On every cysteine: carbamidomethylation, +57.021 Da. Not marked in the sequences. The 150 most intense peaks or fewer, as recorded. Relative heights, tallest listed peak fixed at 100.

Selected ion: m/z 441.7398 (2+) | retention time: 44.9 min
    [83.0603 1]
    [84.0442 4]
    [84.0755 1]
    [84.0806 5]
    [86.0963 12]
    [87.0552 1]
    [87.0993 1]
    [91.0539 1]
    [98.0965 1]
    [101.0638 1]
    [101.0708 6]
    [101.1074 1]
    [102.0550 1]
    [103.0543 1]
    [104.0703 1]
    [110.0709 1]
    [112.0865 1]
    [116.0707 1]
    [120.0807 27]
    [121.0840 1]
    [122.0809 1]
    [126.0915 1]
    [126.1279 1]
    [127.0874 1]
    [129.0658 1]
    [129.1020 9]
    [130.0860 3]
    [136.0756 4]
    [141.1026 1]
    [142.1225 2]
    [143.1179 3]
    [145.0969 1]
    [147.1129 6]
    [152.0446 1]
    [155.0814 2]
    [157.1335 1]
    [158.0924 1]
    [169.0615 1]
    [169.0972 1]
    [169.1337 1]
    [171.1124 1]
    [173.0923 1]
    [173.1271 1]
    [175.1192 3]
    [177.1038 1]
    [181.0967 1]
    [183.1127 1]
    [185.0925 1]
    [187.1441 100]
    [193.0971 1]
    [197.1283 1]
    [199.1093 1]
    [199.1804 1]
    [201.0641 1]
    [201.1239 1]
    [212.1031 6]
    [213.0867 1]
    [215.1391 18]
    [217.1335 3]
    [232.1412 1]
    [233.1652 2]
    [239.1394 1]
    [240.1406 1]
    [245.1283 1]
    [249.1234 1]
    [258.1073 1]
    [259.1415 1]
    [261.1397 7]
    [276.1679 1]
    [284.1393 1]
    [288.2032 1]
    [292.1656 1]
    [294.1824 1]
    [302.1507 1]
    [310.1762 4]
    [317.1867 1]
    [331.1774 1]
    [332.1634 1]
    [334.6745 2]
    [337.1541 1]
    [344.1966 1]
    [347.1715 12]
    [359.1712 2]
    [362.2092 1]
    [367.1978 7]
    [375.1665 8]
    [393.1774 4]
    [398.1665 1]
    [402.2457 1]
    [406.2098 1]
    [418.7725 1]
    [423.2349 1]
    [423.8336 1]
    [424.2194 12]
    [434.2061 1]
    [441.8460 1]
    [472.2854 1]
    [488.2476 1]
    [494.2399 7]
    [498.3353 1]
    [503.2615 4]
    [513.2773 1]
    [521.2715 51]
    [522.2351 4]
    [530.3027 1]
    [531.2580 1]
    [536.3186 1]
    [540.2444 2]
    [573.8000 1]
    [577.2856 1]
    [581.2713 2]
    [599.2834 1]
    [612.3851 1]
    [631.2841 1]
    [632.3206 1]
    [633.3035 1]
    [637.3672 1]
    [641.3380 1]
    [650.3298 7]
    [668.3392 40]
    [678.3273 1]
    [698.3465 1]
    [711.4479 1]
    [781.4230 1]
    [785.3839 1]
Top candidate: TLFPGGYK (0.99)
Mass error: +0.4 ppm; Matched intensity: 76%; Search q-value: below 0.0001; From protein: G domain-containing protein (KIW84_061688, A0A9D5A791); Residues whose order the peaks leave open: none
Labelled peaks: 84.0806 -> K-17 immonium, 86.0963 -> L/I immonium, 87.0993 -> L/I immonium iso1, 101.1074 -> K immonium, 120.0807 -> F immonium, 121.0840 -> F immonium iso1, 127.0874 -> int. PG-28, 129.1020 -> y1-18, 130.0860 -> y1-17, 136.0756 -> Y immonium, 147.1129 -> y1, 155.0814 -> int. PG, 187.1441 -> a2, 197.1283 -> b2-18, 212.1031 -> int. PGG, 215.1391 -> b2, 217.1335 -> int. FP-28, 245.1283 -> int. FP, 261.1397 -> y5^2+, 292.1656 -> y2-18, 302.1507 -> int. FPG, 310.1762 -> y2, 334.6745 -> y6^2+, 344.1966 -> b3-18, 359.1712 -> int. FPGG, 362.2092 -> b3, 367.1978 -> y3, 375.1665 -> int. PGGY, 406.2098 -> y4-18, 424.2194 -> y4, 521.2715 -> y5, 668.3392 -> y6, 781.4230 -> y7

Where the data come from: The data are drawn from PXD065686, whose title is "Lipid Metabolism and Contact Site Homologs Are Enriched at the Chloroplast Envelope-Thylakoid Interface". organism=Lathyrus oleraceus. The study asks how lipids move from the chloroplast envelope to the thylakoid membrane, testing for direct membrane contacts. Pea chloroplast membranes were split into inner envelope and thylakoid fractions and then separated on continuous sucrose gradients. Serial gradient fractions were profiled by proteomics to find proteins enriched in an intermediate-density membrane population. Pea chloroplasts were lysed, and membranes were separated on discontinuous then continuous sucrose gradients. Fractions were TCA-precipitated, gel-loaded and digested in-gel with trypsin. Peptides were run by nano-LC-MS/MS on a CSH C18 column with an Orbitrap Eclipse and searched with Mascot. Experimental condition: material: chloroplast membrane fraction; extract: sucrose gradient membrane fraction, in-gel tryptic digest. Protease: trypsin. Data acquired on Orbitrap Eclipse.